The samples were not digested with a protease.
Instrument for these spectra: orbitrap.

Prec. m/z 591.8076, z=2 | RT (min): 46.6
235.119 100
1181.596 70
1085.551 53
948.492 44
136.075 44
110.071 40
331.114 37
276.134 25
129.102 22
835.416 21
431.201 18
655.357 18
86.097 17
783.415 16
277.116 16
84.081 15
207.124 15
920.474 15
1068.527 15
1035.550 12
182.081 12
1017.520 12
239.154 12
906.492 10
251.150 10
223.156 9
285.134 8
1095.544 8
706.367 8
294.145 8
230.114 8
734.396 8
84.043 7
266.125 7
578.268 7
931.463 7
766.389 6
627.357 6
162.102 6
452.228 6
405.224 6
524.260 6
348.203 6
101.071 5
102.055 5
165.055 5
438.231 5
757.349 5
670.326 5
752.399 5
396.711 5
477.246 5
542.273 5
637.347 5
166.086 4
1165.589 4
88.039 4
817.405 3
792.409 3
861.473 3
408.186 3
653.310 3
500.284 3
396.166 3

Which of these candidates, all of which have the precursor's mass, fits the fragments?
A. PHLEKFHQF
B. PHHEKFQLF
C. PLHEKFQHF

Select A (PHLEKFHQF). Tally of matched b and y ions: 13 for A, 5 for B and 10 for C.

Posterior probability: 99%
What each peak is: 166.086 y_1, 294.145 y_2, 431.201 y_3, 578.268 y_4, 706.367 y_5, 835.416 y_6, 948.492 y_7, 1085.551 y_8, 235.119 b_2, 348.203 b_3, 477.246 b_4, 752.399 b_6, 1017.520 b_8, 276.134 y_2-18, 277.116 y_2-17, 817.405 y_6-18, 931.463 y_7-17, 1068.527 y_8-17, 734.396 b_6-18, 207.124 a_2, 223.156 internal-HL-28, 251.150 internal-HL, 266.125 internal-HQ, 285.134 internal-FH, 542.273 internal-EKFH, 84.043 immonium E-18, 84.081 immonium K-17, 86.097 immonium L/I, 101.071 immonium Q, 102.055 immonium E, 110.071 immonium H